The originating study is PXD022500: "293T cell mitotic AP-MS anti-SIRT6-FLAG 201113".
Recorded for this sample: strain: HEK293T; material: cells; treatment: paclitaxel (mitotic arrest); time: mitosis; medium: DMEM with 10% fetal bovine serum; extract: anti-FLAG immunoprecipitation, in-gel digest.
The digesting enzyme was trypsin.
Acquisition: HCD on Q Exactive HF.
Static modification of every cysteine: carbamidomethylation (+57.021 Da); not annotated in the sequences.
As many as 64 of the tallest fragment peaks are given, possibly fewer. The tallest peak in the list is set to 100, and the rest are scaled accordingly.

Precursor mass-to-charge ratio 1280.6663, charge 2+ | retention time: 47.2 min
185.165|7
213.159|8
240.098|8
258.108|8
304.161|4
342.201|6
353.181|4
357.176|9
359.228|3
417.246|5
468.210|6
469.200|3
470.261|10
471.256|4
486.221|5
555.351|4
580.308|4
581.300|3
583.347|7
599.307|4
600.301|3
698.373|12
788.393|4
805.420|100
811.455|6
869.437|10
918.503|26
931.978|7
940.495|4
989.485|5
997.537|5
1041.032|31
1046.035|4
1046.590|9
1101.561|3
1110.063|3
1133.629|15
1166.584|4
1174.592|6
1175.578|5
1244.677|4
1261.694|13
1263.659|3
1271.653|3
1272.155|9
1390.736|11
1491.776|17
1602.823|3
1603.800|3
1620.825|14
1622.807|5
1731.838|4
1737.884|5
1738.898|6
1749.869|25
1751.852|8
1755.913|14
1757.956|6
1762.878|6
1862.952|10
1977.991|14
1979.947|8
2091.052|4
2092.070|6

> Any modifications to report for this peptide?
No reportable modification.

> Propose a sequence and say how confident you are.
LVEQLDIEETEQSKLPQYLER [firm, 99%]

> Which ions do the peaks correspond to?
185.165 [a2+]; 213.159 [b2+]; 240.098 [EQ-H2O internal]; 258.108 [EQ internal]; 304.161 [y2+]; 342.201 [b3+]; 357.176 [VEQ internal]; 417.246 [y3+]; 470.261 [b4+]; 486.221 [EQLD internal]; 555.351 [a5+]; 580.308 [y4+]; 583.347 [b5+]; 698.373 [b6+]; 788.393 [y6-NH3+]; 805.420 [y6+]; 811.455 [b7+]; 869.437 [b15-H2O++]; 918.503 [y7+]; 931.978 [y15++]; 940.495 [b8+]; 989.485 [y16++]; 1046.035 [y17++]; 1046.590 [y8+]; 1101.561 [y18-NH3++]; 1110.063 [y18++]; 1133.629 [y9+]; 1174.592 [y19++]; 1244.677 [y10-NH3+]; 1261.694 [y10+]; 1271.653 [parent-H2O++]; 1272.155 [parent-NH3++]; 1390.736 [y11+]; 1491.776 [y12+]; 1602.823 [y13-H2O+]; 1603.800 [y13-NH3+]; 1620.825 [y13+]; 1731.838 [y14-H2O+]; 1737.884 [b15-H2O+]; 1738.898 [b15-H2O+ M+1]; 1749.869 [y14+]; 1755.913 [b15+]; 1862.952 [y15+]; 1977.991 [y16+]; 2091.052 [y17+]; 2092.070 [y17+ M+1]

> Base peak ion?
The peak at m/z 805.420 belongs to y6+, i.e. the last 6 residues (PQYLER), charge 1+.

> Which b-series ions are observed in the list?
b2, b3, b4, b5, b6, b7, b8 and b15.

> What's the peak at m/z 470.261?
The signal at m/z 470.261 is annotated b4+: the first 4 residues (LVEQ), charge 1+.